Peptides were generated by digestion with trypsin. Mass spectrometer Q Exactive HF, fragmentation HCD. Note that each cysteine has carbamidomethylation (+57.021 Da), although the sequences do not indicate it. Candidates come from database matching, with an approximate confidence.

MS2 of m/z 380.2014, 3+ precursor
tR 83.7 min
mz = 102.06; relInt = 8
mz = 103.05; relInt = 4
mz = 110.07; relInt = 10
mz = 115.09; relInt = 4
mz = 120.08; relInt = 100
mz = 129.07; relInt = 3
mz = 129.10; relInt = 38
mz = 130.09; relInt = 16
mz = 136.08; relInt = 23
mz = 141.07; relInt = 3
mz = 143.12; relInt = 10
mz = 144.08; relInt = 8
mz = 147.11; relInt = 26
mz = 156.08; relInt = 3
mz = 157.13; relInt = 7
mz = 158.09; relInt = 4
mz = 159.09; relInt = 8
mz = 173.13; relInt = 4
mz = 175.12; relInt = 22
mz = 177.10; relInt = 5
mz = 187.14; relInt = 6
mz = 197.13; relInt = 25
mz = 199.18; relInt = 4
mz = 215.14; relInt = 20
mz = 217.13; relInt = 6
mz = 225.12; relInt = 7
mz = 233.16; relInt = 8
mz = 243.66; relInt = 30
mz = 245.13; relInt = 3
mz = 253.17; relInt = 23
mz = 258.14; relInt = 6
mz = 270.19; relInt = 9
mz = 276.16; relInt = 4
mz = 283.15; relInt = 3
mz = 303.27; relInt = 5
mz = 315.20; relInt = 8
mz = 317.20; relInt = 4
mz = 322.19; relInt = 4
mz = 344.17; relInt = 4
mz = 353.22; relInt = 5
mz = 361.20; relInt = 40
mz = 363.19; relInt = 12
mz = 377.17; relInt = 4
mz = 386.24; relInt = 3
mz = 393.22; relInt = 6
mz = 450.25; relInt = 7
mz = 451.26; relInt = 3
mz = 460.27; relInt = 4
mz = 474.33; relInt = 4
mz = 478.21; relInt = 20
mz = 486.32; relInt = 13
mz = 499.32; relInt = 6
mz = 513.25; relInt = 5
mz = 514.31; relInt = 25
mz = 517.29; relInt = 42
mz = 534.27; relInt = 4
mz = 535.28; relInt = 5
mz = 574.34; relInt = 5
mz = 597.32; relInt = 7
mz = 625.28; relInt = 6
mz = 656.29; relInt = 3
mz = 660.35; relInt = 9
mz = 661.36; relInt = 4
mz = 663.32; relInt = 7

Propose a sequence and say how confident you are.
IRPFFDSEK
Estimated probability: 0.99

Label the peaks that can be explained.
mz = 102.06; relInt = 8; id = E immonium
mz = 103.05; relInt = 4; id = unassigned
mz = 110.07; relInt = 10; id = unassigned
mz = 115.09; relInt = 4; id = unassigned
mz = 120.08; relInt = 100; id = F immonium
mz = 129.07; relInt = 3; id = unassigned
mz = 129.10; relInt = 38; id = y1-H2O
mz = 130.09; relInt = 16; id = y1-NH3
mz = 136.08; relInt = 23; id = unassigned
mz = 141.07; relInt = 3; id = unassigned
mz = 143.12; relInt = 10; id = unassigned
mz = 144.08; relInt = 8; id = unassigned
mz = 147.11; relInt = 26; id = y1
mz = 156.08; relInt = 3; id = unassigned
mz = 157.13; relInt = 7; id = unassigned
mz = 158.09; relInt = 4; id = unassigned
mz = 159.09; relInt = 8; id = unassigned
mz = 173.13; relInt = 4; id = unassigned
mz = 175.12; relInt = 22; id = b3-H2O++
mz = 177.10; relInt = 5; id = unassigned
mz = 187.14; relInt = 6; id = unassigned
mz = 197.13; relInt = 25; id = unassigned
mz = 199.18; relInt = 4; id = unassigned
mz = 215.14; relInt = 20; id = unassigned
mz = 217.13; relInt = 6; id = unassigned
mz = 225.12; relInt = 7; id = unassigned
mz = 233.16; relInt = 8; id = unassigned
mz = 243.66; relInt = 30; id = unassigned
mz = 245.13; relInt = 3; id = unassigned
mz = 253.17; relInt = 23; id = b2-NH3
mz = 258.14; relInt = 6; id = y2-H2O
mz = 270.19; relInt = 9; id = b2
mz = 276.16; relInt = 4; id = y2
mz = 283.15; relInt = 3; id = unassigned
mz = 303.27; relInt = 5; id = unassigned
mz = 315.20; relInt = 8; id = unassigned
mz = 317.20; relInt = 4; id = unassigned
mz = 322.19; relInt = 4; id = b5-H2O++
mz = 344.17; relInt = 4; id = unassigned
mz = 353.22; relInt = 5; id = unassigned
mz = 361.20; relInt = 40; id = unassigned
mz = 363.19; relInt = 12; id = y3
mz = 377.17; relInt = 4; id = unassigned
mz = 386.24; relInt = 3; id = unassigned
mz = 393.22; relInt = 6; id = unassigned
mz = 450.25; relInt = 7; id = unassigned
mz = 451.26; relInt = 3; id = unassigned
mz = 460.27; relInt = 4; id = unassigned
mz = 474.33; relInt = 4; id = unassigned
mz = 478.21; relInt = 20; id = y4
mz = 486.32; relInt = 13; id = a4
mz = 499.32; relInt = 6; id = unassigned
mz = 513.25; relInt = 5; id = y8++
mz = 514.31; relInt = 25; id = b4
mz = 517.29; relInt = 42; id = unassigned
mz = 534.27; relInt = 4; id = unassigned
mz = 535.28; relInt = 5; id = unassigned
mz = 574.34; relInt = 5; id = unassigned
mz = 597.32; relInt = 7; id = unassigned
mz = 625.28; relInt = 6; id = y5
mz = 656.29; relInt = 3; id = unassigned
mz = 660.35; relInt = 9; id = unassigned
mz = 661.36; relInt = 4; id = unassigned
mz = 663.32; relInt = 7; id = unassigned

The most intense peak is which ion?
m/z 120.08 is assigned as F immonium, that is, the immonium ion of phenylalanine.

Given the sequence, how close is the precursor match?
The m/z should be 380.2012 in theory, so the error is +0.4 ppm.

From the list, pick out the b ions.
b2 and b4.

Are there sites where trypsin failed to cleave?
No missed cleavages.